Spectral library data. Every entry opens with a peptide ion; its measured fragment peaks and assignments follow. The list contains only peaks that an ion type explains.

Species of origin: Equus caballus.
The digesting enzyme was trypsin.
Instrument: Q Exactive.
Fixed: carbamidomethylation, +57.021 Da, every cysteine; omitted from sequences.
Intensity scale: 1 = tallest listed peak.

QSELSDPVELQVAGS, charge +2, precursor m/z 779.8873
(101.072, 1.000) a1
(102.056, 0.640) imm E
(106.051, 0.308) y1
(129.066, 0.331) int(AG)
(143.118, 0.350) int(VA-CO)
(145.061, 0.493) y2-H2O
(163.072, 0.371) y2
(169.134, 0.380) int(PV-CO)
(171.113, 0.470) int(VA)
(197.129, 0.661) int(PV)
(198.088, 0.301) b2-H2O
(199.072, 0.174) b2-NH3
(200.140, 0.326) int(QV-CO)
(215.139, 0.195) int(EL-CO)
(216.098, 0.904) b2
(225.124, 0.323) int(EL-H2O)
(228.135, 0.318) int(QV)
(229.119, 0.078) int(VE)
(234.109, 0.198) y3
(242.150, 0.915) int(LQ)
(243.134, 0.148) int(EL)
(326.172, 0.921) int(PVE)
(327.131, 0.263) b3-H2O
(328.115, 0.360) b3-NH3
(341.218, 0.144) int(LQV)
(345.141, 0.333) b3
(353.183, 0.387) int(ELQ-H2O)
(371.193, 0.284) int(ELQ)
(399.189, 0.131) int(SDPV)
(413.204, 0.276) int(LSDP)
(439.256, 0.200) int(PVEL)
(440.215, 0.207) b4-H2O
(441.199, 0.470) b4-NH3
(458.225, 0.151) b4
(528.232, 0.190) b5-NH3
(567.315, 0.224) int(PVELQ)
(642.274, 0.470) b6-H2O
(660.285, 0.578) b6
(757.336, 0.209) b7
(856.408, 0.293) b8
(967.443, 0.347) b9-H2O
(968.432, 0.160) b9-NH3
(985.449, 0.721) b9
(1098.528, 0.183) b10
Confidence: secure, 99%